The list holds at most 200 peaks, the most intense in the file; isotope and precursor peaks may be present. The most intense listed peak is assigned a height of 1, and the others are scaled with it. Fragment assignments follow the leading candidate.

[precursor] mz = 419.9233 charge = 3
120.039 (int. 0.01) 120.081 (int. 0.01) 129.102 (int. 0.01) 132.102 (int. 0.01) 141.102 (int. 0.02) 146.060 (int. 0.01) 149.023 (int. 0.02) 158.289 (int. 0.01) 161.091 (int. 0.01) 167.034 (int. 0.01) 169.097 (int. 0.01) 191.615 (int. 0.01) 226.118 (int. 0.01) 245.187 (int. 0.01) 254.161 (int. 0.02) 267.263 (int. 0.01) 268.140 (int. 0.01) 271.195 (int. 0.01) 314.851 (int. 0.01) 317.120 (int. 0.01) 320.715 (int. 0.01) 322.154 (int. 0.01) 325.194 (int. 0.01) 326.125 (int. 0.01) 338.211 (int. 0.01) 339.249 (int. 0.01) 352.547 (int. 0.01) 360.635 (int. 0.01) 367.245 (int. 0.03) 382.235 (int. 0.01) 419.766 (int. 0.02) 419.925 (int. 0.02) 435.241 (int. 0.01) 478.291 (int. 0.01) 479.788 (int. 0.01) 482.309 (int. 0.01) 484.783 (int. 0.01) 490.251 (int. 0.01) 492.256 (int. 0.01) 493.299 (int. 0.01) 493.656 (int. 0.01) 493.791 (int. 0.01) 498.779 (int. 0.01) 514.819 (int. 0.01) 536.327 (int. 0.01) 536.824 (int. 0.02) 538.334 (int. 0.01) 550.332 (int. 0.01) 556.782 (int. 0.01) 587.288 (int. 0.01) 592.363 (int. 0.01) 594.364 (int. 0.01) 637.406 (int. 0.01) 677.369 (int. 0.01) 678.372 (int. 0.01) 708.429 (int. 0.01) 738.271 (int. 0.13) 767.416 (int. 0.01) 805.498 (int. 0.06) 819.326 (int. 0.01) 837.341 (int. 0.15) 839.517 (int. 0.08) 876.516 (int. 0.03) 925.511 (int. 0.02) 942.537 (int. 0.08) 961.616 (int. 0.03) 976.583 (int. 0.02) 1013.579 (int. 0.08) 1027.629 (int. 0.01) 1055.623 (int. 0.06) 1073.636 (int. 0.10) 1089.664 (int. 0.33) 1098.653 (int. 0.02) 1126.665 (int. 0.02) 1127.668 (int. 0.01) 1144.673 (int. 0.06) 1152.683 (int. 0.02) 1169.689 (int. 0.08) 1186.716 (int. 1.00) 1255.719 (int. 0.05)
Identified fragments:
132.10	y(1)
245.19	y(2)
637.41	y(5)
805.50	y(7)
961.62	y(8)
1089.66	y(9)
1186.72	y(10)
169.10	b(2)
876.52	b(8)
1013.58	b(9)
1126.67	b(10)
536.82	y(9)-NH3^2
1169.69	y(10)-NH3
435.24	b(4)-H2O
498.78	b(9)-NH3^2
141.10	a(2)
419.93	precursor^3
226.12	int(PQ)
254.16	int(RP)
1127.67	b(10)+i
Possible sequences: {"APQRPAVRHLL": "99%"}
Molecular formula: C56H96N20O13
Precursor error: +1.2 ppm
Explained intensity: 62%
Bonds covered: 8 of 10
Species: Homo sapiens
Precursor neutral mass: 1256.748 Da

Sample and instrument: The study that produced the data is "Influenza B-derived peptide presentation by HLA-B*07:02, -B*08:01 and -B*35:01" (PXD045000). The biological material was derived from Homo sapiens. Sample details: strain: C1R.B*07:02; material: B-lymphoblastoid cells; genotype: transfected with HLA-B*07:02; treatment: uninfected; extract: HLA class I peptides immunopurified with W6/32 antibody; fraction: pool 5. Was there a digestion step? No, the peptides were measured without protease treatment. Measured on Q Exactive.